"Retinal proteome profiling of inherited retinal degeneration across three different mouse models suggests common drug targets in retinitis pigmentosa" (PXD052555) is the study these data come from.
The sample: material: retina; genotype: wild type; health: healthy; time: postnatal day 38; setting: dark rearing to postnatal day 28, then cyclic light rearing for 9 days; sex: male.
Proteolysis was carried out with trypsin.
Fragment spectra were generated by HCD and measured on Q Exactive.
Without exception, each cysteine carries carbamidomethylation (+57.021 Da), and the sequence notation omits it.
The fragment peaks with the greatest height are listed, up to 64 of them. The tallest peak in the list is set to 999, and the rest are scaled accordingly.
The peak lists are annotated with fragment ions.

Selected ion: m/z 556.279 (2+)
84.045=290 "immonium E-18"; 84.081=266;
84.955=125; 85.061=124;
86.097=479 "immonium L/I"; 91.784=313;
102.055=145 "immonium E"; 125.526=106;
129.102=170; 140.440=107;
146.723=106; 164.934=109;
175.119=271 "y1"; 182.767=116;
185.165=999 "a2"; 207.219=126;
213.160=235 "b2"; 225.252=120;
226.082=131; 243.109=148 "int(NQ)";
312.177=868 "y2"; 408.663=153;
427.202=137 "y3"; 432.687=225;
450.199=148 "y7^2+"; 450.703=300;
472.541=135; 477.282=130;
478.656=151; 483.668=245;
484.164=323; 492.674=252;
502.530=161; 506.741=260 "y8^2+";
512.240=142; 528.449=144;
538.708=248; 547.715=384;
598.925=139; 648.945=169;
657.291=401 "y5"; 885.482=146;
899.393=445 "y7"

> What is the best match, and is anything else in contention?
VLNQTEDHR
Match probability: 0.99
Alternative assignments: nothing close

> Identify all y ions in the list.
y1, y2, y3, y5, y7 and y8.

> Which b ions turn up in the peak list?
b2.

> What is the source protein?
V-type proton ATPase 116 kDa subunit a 1 (Atp6v0a1, Q9Z1G4), residues 278 to 286.